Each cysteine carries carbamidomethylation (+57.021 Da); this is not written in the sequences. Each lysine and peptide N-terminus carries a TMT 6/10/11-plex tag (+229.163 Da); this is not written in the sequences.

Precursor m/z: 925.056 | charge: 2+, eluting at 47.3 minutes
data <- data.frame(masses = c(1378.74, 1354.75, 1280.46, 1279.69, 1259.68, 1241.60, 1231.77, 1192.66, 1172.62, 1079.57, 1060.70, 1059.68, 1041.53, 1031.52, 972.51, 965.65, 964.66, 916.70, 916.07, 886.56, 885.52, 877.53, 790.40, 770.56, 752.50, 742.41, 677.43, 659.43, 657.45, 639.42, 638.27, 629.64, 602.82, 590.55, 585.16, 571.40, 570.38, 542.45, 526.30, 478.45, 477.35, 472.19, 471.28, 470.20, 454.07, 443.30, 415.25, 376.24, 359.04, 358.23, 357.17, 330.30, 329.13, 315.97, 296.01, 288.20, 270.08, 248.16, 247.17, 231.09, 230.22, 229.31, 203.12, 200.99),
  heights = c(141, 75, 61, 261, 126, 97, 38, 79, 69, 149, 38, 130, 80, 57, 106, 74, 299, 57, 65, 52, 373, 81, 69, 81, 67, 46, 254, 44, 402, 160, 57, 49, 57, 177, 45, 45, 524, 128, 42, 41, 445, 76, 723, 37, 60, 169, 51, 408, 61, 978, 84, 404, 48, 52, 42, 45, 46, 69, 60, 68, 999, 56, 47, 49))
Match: QLVSLDSSLSITK, probability 99%
Mods: only the fixed ones; Calculated mass: 1848.0974 Da; Bonds covered: 12 of 12; From protein: NPC1-like intracellular cholesterol transporter 1 (Npc1l1, Q6T3U4); Stretches of unproven order: none
Ion assignments:
a1: 330.30
b1: 358.23
b1 13C: 359.04
y1: 376.24
a2: 443.30
b2: 471.28
b2 13C: 472.19
y2: 477.35
y2 13C: 478.45
a3: 542.45
b3: 570.38
b3 13C: 571.40
y3: 590.55
b4-H2O: 639.42
b4: 657.45
y4-H2O: 659.43
y4: 677.43
a5: 742.41
b5-H2O: 752.50
b5: 770.56
y5: 790.40
y6: 877.53
b6: 885.52
b6 13C: 886.56
prec-H2O++: 916.07
y7: 964.66
y7 13C: 965.65
b7: 972.51
b8-H2O: 1041.53
b8: 1059.68
b8 13C: 1060.70
y8: 1079.57
b9: 1172.62
y9: 1192.66
a10: 1231.77
b10-H2O: 1241.60
b10: 1259.68
y10: 1279.69
b11-H2O: 1354.75
y11: 1378.74

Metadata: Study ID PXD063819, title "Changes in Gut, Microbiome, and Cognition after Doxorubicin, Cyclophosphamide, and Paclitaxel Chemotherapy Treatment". Biological source: Mus musculus. The proteins underwent trypsin digestion. Instrument of acquisition: Orbitrap Eclipse. The fragment scans are low resolution (about ±0.5 m/z).